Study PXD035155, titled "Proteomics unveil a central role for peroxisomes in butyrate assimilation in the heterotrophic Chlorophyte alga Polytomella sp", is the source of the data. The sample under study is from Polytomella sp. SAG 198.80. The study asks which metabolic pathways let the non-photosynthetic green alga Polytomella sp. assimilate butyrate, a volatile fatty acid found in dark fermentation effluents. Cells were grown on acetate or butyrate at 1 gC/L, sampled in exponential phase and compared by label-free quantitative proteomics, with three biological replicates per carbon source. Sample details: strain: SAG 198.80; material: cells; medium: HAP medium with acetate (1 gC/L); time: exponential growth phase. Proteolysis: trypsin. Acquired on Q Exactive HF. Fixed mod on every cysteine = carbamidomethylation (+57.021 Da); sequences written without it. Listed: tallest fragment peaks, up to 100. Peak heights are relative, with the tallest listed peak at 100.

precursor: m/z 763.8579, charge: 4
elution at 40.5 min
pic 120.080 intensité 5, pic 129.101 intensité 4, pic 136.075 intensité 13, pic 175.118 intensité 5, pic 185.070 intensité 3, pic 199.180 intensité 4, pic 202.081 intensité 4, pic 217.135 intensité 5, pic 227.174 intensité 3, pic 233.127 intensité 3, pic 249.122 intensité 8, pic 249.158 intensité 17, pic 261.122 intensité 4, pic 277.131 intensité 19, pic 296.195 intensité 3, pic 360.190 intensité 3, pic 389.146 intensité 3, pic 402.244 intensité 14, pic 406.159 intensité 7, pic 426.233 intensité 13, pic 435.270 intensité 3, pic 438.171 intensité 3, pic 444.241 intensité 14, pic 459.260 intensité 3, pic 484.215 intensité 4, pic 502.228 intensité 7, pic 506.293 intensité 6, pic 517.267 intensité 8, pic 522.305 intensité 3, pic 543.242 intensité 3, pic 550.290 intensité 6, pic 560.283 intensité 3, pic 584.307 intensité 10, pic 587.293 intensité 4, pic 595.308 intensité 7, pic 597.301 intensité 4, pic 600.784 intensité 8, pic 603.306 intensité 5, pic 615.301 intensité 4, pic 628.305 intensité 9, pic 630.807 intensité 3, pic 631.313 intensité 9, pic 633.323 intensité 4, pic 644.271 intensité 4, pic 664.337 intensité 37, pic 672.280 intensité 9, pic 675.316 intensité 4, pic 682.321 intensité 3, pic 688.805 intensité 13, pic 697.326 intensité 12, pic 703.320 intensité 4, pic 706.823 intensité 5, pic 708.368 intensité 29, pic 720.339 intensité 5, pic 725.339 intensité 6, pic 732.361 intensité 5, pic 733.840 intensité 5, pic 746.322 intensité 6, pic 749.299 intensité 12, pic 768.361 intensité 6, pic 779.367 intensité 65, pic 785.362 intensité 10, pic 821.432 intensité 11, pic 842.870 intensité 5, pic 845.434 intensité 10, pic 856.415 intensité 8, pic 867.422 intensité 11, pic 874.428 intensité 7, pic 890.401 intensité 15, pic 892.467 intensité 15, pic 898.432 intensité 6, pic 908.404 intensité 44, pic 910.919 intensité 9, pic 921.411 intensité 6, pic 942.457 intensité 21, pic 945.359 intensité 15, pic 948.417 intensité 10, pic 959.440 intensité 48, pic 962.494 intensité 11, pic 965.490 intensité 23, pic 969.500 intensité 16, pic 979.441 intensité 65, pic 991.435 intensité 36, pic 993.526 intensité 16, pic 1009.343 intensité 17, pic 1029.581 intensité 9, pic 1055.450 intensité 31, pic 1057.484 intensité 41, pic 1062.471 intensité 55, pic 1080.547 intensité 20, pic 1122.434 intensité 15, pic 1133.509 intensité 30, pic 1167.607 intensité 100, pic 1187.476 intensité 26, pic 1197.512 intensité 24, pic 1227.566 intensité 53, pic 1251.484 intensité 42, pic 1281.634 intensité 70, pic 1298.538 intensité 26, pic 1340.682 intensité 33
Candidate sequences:
1. LYSNFGLLYPHGHNELAM[Oxidation]AEDFDQVR | 90%
Modifications: oxidation on M18 | Monoisotopic mass: 3051.4185 Da | Mass error: -5.2 ppm | Explained intensity: 33% | Backbone bonds with an ion: 10 of 25 | From protein: V-type proton ATPase subunit (PPAR00522_LOCUS22465, A0A7S0VQI3) | Residues: 247-272 | Order not shown by the fragments: L1-G6, L7-Y9, P10-L16, A17-M18, Q24-V25
Explained peaks: y8 979.44 | y6 779.37 | y9-CH4SO 1062.47 | y17-CH4SO++ 959.44 | y7 908.40 | y5 664.34 | y17++ 991.44 | y10-CH4SO 1133.51 | y10 1197.51 | a2 249.16 | y7-H2O 890.40 | y3 402.24 | imm. Y 136.08 | internal PHGHNE 672.28 | y4 517.27 | imm. F 120.08 | y1 175.12 | b6 682.32 | internal PHGHN 543.24 | internal GHNE 438.17